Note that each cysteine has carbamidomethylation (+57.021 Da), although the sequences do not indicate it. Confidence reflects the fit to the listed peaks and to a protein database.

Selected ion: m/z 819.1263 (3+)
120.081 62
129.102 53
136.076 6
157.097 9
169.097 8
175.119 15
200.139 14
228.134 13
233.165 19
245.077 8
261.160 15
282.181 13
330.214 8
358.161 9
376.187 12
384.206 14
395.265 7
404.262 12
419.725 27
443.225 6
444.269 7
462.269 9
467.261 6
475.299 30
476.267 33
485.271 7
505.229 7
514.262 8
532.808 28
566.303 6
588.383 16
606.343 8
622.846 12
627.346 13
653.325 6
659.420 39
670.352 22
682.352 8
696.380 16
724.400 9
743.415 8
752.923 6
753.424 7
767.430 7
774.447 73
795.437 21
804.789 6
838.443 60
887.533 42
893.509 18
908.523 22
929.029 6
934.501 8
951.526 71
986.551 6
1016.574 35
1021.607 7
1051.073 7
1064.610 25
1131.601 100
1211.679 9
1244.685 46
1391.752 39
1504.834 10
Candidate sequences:
  (carb)-LAKENAPAIIFIDEIDAIATKR: 0.99
Mods: carbamylation on the N-terminus
Calculated mass: 2454.3482 Da
Source protein: 26S proteasome regulatory subunit 6B (PSMC4, P43686)
Protein positions: 253-274
Protein's organism: Homo sapiens
Order not fixed by the main ion series: K3-E4, T20-K21
Peak identities: 120.081 (imm F), 129.102 (a1), 157.097 (b1), 169.097 (AP internal), 175.119 (y1), 200.139 (a2), 228.134 (b2), 233.165 (IF-CO internal), 245.077 (DE internal), 261.160 (IF internal), 282.181 (PAI internal), 330.214 (y6²⁺), 358.161 (IDE internal), 376.187 (FID internal), 384.206 (b7²⁺), 395.265 (PAII internal), 404.262 (y3), 419.725 (b8²⁺), 443.225 (AKEN internal), 444.269 (y8²⁺), 467.261 (b4-H2O), 475.299 (y4), 476.267 (b9²⁺), 485.271 (b4), 505.229 (FIDE internal), 532.808 (b10²⁺), 566.303 (y10²⁺), 588.383 (y5), 606.343 (b11²⁺), 622.846 (y11²⁺), 653.325 (b6-NH3), 659.420 (y6), 670.352 (b6), 696.380 (y12²⁺), 743.415 (y20³⁺), 752.923 (y13²⁺), 753.424 (y13²⁺ M+1), 774.447 (y7), 838.443 (b8), 887.533 (y8), 893.509 (y16²⁺), 929.029 (y17²⁺), 934.501 (b17²⁺), 951.526 (b9), 1016.574 (y9), 1064.610 (b10), 1131.601 (y10), 1211.679 (b11), 1244.685 (y11), 1391.752 (y12), 1504.834 (y13)

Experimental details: In terms of species, the sample is from Homo sapiens. Experimental condition: clinical group: histologically normal; time: fetal; material: ovary; extract: basic reversed-phase peptide fractionation; method: basic reversed-phase fractionation, LTQ Orbitrap Velos; fraction: 14. The digestion used trypsin. These are HCD spectra.